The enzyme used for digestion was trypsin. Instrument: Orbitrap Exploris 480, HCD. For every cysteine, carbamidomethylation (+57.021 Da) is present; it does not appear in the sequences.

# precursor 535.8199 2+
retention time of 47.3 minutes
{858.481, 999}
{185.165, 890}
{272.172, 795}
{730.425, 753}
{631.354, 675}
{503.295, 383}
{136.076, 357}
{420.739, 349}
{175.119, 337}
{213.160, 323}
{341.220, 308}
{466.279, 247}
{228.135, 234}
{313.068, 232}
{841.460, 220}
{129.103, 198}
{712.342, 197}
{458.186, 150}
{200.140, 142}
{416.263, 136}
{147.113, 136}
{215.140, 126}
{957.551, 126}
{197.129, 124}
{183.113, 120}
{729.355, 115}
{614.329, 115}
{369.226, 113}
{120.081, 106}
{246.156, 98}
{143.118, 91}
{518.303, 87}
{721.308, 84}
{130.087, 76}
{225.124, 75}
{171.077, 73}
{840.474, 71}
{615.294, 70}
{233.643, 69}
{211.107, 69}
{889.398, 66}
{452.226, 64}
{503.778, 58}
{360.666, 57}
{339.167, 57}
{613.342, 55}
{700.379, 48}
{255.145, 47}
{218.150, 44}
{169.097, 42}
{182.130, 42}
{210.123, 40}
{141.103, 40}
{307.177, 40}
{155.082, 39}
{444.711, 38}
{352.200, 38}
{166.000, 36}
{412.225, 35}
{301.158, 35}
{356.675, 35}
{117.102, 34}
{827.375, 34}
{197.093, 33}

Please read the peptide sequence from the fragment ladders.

For the precursor at m/z 535.8199 in charge state 2+, the neutral mass is 1069.625 Da.

With water plus a proton (19.018) as the starting point, the y ladder from the C-terminus reads:
y1 175.119: +156.101 = R
y2 246.156: +71.037 = A
y4 416.263: +170.107 = perhaps A + V, or G + L/I (order unknown)
y5 503.295: +87.032 = S
y6 631.354: +128.059 = Q
y7 730.425: +99.071 = V
y8 858.481: +128.056 = Q
y9 957.551: +99.070 = V
From the last y ion to the intact peptide (MH+): 113.08 = L/I

Reading from the N-terminal end, the b series starts at a proton (1.007):
b2 213.160: +212.153 = perhaps L/I + V (order unknown)
b3 341.220: +128.060 = Q

Together the steps give LVQVQS(170.107 Da)AR, with each open stretch written as its mass. L stands for leucine or isoleucine, which have the same mass.

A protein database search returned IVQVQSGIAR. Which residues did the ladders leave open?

170.107 Da is GI, whose residues add up to 170.106.
Total: 1069.624 Da calculated, 1069.625 Da from the precursor.

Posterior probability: 0.99
Peak assignments:
175.12,y1
185.17,a2
200.14,int(VQ-CO)
213.16,b2
228.14,int(VQ)
246.16,y2
307.18,y6-H2O++
341.22,b3
416.26,y4
420.74,y8-H2O++
503.30,y5
613.34,y6-H2O
614.33,y6-NH3
631.35,y6
730.43,y7
840.47,y8-H2O
841.46,y8-NH3
858.48,y8
957.55,y9